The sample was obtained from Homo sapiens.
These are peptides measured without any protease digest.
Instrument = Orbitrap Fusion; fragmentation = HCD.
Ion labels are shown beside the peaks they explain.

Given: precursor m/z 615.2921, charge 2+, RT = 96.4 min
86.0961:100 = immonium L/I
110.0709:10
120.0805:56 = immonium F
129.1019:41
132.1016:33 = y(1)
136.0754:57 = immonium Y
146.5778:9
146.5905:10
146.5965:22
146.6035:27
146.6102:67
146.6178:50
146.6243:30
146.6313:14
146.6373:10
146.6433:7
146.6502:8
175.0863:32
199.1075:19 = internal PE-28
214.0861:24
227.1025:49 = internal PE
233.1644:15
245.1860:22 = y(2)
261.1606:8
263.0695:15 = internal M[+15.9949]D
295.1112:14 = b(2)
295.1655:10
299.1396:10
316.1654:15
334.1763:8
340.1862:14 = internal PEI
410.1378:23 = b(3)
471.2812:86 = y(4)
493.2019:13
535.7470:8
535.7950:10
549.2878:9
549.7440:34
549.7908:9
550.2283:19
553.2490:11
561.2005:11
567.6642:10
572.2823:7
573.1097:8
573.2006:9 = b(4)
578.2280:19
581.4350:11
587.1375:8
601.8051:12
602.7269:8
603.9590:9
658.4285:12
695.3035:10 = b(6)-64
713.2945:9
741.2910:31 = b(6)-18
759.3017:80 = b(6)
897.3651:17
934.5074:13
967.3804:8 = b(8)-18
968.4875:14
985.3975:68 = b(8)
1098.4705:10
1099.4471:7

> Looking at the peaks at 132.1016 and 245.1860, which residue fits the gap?
Taking the difference yields 113.0844, in agreement with leucine or isoleucine (L/I), residue mass 113.0841.

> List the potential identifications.
FM[+15.9949]DYSVPEIL, 0.99

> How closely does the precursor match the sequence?
The m/z calculates to 615.2916, so the error is +0.9 ppm.